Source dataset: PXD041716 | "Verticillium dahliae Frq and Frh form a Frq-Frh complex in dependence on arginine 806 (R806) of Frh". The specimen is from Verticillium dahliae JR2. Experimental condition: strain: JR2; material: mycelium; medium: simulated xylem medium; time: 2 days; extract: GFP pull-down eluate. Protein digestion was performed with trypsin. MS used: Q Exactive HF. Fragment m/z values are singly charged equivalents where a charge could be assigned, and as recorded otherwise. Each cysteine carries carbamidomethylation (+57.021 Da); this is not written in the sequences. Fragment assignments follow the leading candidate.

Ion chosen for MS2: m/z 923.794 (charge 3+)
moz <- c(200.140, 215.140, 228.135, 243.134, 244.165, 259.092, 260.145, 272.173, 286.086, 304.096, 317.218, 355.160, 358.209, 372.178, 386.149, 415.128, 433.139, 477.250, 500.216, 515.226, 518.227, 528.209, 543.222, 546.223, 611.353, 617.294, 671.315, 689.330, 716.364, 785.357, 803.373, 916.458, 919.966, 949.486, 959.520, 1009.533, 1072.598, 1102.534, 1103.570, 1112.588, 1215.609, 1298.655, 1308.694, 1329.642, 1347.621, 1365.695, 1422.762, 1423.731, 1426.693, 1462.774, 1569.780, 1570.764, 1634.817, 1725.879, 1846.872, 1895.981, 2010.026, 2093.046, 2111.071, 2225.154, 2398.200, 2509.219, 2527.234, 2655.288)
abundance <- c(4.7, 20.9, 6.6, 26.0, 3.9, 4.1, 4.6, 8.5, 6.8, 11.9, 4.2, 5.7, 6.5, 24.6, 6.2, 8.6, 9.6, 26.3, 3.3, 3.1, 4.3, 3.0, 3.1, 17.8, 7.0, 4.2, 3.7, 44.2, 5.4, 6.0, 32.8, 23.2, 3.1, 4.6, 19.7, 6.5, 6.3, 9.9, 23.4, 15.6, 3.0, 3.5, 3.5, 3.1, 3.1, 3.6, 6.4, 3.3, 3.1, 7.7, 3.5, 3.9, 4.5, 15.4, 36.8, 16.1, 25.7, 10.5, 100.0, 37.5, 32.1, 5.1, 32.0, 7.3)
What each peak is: none
Suggested sequence: unassigned
Neutral mass: 2768.360 Da